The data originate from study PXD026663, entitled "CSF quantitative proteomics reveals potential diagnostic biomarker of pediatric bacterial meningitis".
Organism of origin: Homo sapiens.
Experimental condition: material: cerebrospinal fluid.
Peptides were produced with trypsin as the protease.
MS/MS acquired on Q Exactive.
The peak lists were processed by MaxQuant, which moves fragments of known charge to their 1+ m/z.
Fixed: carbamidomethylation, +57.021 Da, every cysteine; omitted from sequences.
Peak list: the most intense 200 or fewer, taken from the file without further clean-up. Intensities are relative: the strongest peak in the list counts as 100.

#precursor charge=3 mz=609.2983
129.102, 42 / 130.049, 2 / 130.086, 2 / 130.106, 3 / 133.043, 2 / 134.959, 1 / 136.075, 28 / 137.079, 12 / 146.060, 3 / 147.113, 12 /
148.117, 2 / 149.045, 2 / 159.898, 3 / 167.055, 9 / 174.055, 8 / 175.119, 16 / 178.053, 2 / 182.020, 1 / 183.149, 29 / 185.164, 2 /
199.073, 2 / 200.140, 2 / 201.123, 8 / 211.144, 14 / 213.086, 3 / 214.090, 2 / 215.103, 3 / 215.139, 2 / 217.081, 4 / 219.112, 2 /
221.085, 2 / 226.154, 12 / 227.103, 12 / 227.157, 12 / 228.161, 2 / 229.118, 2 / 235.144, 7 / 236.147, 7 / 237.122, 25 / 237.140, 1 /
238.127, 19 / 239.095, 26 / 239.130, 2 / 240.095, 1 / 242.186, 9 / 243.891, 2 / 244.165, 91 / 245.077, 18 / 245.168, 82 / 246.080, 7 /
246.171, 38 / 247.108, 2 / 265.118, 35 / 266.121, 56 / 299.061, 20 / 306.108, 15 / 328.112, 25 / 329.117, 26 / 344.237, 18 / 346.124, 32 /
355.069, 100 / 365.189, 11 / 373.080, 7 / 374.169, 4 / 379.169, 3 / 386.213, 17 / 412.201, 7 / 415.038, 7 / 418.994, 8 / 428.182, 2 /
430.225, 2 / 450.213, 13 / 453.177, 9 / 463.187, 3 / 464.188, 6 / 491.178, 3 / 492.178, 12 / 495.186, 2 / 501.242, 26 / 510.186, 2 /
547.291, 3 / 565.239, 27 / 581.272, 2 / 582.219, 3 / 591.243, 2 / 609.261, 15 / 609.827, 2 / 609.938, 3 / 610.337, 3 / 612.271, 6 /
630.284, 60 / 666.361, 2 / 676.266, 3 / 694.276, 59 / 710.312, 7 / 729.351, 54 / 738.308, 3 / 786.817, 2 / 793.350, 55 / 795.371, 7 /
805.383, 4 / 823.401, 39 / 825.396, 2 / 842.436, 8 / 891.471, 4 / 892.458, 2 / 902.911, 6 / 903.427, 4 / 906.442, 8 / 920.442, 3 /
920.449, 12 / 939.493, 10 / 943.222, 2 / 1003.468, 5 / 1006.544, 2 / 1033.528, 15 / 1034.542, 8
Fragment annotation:
mz,ion
175.119,y1+
450.213,y3+
565.239,y4+
694.276,y5+
793.350,y6+
906.442,y7+
1003.468,y8+
242.186,b2+
547.291,b4+
823.401,b6+
412.201,b6++
920.449,b7+
1033.528,b8+
386.213,y3-CH4SO+
501.242,y4-CH4SO+
630.284,y5-CH4SO+
676.266,y5-H2O+
729.351,y6-CH4SO+
842.436,y7-CH4SO+
939.493,y8-CH4SO+
805.383,b6-H2O+
903.427,b7-NH3+
892.458,a7+
374.169,internal-FEP
453.177,internal-SW(+31.99)F
491.178,internal-VEDM(+15.99)
495.186,internal-W(+31.99)FE
581.272,internal-KSW(+31.99)F
582.219,internal-SW(+31.99)FE
Candidate peptides:
* LKSW(+31.99)FEPLVEDM(+15.99)QR (good, 85%)
Modified residues: dioxidation on W4 and oxidation on M12
Formula: C81H124N20O26S
Monoisotopic mass: 1824.8716 Da
Mass error: +0.8 ppm
Intensity explained: 31%
Bond coverage: 9 of 13
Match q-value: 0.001
Protein match: Apolipoprotein E (APOE, P02649)
Residues: 279-292
Species: Homo sapiens
Order not fixed by the main ion series: L1-K2, S3-W4, F5-E6, M12-Q13